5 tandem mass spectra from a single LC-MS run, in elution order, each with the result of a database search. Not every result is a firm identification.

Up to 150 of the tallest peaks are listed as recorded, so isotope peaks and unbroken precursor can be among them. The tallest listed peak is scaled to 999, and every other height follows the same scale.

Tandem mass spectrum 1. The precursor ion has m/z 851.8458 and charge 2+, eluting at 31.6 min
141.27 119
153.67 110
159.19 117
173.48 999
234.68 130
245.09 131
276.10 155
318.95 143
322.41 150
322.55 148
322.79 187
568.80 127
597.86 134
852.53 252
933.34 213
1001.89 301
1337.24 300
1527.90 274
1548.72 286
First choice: no reliable match

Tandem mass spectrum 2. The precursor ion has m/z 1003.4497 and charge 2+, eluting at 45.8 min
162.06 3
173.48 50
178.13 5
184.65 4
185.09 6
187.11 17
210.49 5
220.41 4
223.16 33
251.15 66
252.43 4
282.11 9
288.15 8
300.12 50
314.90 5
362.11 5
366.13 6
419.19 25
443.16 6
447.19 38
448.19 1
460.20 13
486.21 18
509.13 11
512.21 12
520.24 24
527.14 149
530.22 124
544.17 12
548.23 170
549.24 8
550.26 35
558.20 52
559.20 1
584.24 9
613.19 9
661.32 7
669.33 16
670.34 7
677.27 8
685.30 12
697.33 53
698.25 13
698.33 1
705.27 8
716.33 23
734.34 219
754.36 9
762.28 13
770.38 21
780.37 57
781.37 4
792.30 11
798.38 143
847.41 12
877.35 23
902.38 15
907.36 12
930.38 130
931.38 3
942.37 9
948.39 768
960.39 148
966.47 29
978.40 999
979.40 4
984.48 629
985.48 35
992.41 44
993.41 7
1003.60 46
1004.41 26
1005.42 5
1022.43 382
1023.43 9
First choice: no reliable match

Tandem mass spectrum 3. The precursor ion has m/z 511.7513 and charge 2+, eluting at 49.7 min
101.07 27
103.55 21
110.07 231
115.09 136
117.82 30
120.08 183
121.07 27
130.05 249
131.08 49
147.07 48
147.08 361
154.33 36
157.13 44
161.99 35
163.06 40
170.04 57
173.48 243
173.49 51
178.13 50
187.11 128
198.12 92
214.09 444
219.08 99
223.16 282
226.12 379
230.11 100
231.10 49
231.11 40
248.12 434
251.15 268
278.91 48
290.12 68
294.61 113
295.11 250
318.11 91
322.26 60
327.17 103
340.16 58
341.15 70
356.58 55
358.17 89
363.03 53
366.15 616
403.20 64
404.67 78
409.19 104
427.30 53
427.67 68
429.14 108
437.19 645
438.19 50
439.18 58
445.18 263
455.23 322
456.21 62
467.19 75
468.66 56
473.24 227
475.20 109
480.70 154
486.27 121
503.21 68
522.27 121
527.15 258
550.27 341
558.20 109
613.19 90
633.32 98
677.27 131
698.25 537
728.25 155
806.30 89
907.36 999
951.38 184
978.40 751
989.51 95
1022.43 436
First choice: FM[+15.9949]AAIPQTQ (confidence 95%)
What each peak is:
| m/z | ion |
|---|---|
| 101.07 | Imm-Q |
| 120.08 | Imm-F |
| 130.05 | y1-NH3+ |
| 147.08 | y1+ |
| 230.11 | y2-H2O+ |
| 231.10 | y2-NH3+ |
| 231.11 | b2-CH4SO+ |
| 248.12 | y2+ |
| 290.12 | internal-M[+15.9949]AA |
| 295.11 | b2+ |
| 327.17 | internal-PQT |
| 358.17 | y3-H2O+ |
| 366.15 | b3+ |
| 403.20 | internal-M[+15.9949]AAI |
| 409.19 | a4+ |
| 437.19 | b4+ |
| 438.19 | b4+ M+1 |
| 455.23 | y4-H2O+ |
| 456.21 | y4-NH3+ |
| 473.24 | y4+ |
| 486.27 | b5-CH4SO+ |
| 522.27 | a5+ |
| 550.27 | b5+ |

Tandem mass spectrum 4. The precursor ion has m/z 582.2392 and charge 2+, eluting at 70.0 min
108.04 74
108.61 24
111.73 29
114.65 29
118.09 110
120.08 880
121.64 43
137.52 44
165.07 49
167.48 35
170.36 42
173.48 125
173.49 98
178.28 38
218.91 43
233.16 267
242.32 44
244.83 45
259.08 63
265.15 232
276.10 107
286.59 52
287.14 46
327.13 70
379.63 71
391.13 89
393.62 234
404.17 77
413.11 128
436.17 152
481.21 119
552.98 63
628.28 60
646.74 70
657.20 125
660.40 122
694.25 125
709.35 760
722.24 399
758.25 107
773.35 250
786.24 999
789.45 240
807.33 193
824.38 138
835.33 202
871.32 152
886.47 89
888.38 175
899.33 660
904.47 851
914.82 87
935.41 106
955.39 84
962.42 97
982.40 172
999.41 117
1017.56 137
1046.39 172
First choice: none found

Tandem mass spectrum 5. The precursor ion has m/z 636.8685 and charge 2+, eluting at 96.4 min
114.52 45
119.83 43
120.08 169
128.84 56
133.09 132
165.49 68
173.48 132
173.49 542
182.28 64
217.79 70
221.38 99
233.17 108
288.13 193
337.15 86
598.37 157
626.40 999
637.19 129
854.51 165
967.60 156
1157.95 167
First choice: no reliable match

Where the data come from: The origin of the sample is Homo sapiens. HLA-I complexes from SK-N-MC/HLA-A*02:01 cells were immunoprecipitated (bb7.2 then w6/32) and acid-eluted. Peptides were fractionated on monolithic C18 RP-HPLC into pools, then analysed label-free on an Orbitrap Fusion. Sample details: run type: fraction series; strain: SK-N-MC expressing HLA-A*02:01; material: cells; health: Ewing sarcoma; treatment: untreated; extract: HLA class I peptides (bb7.2 immunoprecipitation); fraction: 5. Keep in mind that nobody digested this sample with a protease before measuring it. Analysis was carried out on Orbitrap Fusion.